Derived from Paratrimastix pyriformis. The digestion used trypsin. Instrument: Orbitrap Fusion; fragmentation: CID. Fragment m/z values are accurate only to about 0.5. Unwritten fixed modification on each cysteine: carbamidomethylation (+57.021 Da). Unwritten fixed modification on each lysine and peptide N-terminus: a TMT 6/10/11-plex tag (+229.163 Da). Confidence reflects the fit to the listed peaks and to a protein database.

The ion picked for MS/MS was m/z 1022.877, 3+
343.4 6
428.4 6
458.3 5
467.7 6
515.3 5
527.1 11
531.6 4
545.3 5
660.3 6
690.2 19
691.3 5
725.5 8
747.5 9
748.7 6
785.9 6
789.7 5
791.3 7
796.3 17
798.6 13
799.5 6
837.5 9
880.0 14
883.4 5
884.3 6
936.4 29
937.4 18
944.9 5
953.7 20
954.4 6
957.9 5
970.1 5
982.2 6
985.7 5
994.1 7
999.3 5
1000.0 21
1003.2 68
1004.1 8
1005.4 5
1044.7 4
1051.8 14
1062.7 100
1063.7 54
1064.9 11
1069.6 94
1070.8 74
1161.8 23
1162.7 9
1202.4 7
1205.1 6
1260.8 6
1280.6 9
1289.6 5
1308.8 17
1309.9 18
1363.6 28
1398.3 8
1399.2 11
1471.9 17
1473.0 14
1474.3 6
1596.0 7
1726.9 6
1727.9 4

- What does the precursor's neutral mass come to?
  Take the m/z, subtract 1.00728, multiply what remains by 3, and you get 3065.609 Da.

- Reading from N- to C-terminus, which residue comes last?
  Arginine, R.

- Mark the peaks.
  - y3 +APR, 343.4
- y7, 747.5
- y10 +PAF, 1062.7
- y11 +V, 1161.8
- y12 +F, 1308.8
- y13 +Y, 1471.9
- y14++ +V, 785.9
- y19++, 1000.0
- b2 +DI, 458.3
- b3 +G, 515.3
- b5 +PL, 725.5
- b9, 1069.6
- b15, 1596.0
- b15++, 798.6
- b16++ +Y, 880.0
- b17++ +F, 953.7
- b18++ +V, 1003.2
- b26++, 1398.3
- y10-H2O, 1044.7
- b15-H2O++, 789.7
- b19++ or b9-H2O, 1051.8
- y10 iso1, 1063.7
- b9 iso1, 1070.8
- y11 iso1, 1162.7
- y13 iso1, 1473.0

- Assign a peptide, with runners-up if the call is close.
  DIGPLASSVPDTGGVYFVPAFSGLFAPR [firm, 99%]

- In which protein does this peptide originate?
  glycerol kinase (PAPYR_1216, A0ABQ8UWV7), residues 332 to 359.

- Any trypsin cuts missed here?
  No, none.

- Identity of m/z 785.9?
  The peak at m/z 785.9 comes from y14++, that is, the last 14 residues (VYFVPAFSGLFAPR), charge 2+.

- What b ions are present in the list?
  b2, b3, b5, b9, b15, b16, b17, b18 and b26.